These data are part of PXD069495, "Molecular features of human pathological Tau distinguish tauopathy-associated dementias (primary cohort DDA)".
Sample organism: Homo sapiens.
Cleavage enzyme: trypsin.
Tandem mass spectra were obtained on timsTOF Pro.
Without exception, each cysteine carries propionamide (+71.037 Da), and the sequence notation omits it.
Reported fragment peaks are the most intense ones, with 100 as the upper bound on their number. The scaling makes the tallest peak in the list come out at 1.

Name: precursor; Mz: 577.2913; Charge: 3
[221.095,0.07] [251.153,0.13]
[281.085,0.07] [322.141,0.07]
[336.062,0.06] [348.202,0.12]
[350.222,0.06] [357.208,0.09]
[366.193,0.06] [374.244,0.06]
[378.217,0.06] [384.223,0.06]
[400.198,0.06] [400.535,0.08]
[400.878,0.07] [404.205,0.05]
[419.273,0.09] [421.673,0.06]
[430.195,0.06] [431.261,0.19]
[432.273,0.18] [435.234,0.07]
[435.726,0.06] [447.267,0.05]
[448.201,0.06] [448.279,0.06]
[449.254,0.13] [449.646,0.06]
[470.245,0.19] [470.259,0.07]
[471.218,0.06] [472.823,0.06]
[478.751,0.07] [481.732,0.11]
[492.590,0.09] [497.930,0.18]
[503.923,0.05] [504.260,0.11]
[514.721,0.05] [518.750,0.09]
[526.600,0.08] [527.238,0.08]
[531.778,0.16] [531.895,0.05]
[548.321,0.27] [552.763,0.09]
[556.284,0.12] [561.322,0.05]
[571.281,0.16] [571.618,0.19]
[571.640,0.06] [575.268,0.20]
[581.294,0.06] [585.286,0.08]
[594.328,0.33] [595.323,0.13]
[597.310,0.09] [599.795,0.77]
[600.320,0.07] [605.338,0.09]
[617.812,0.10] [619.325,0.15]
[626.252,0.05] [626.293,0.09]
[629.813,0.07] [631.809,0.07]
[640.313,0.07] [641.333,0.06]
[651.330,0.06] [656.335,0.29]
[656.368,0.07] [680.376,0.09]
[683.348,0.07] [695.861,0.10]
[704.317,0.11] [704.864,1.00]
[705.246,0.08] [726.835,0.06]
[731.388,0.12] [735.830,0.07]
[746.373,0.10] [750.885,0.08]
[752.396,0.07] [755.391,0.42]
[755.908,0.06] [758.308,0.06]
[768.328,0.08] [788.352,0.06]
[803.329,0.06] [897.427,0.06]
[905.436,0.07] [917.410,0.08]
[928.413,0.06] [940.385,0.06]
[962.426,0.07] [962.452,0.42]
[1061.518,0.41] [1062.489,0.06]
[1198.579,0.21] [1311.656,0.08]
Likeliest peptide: GYTPLHVGCHYGNIK, almost certain
Mods: only the fixed ones
Molecular formula: C78H116N22O21S
Calculated mass: 1728.8406 Da
Backbone bonds with an ion: 12 of 14
From protein: Ankyrin-3 (ANK3, Q12955)
Taxon: Homo sapiens
Measured neutral mass: 1728.852 Da
Order taken from the database: G1-Y2, I14-K15
Assignments: 374.244 y3, 431.261 y4, 594.328 y5, 731.388 y6, 366.193 y6²⁺, 905.436 y7, 962.452 y8, 481.732 y8²⁺, 1061.518 y9, 1198.579 y10, 599.795 y10²⁺, 1311.656 y11, 656.335 y11²⁺, 704.864 y12²⁺, 470.245 y12³⁺, 755.391 y13²⁺, 221.095 b2, 322.141 b3, 735.830 b13²⁺, 357.208 y3-NH3, 746.373 y13-H2O²⁺, 651.330 b6-H2O, 404.205 b8-H2O²⁺, 726.835 b13-H2O²⁺, 571.281 p-H2O³⁺, 571.618 p-NH3³⁺, 251.153 LH internal, 348.202 PLH internal, 350.222 LHV internal, 449.254 TPLH internal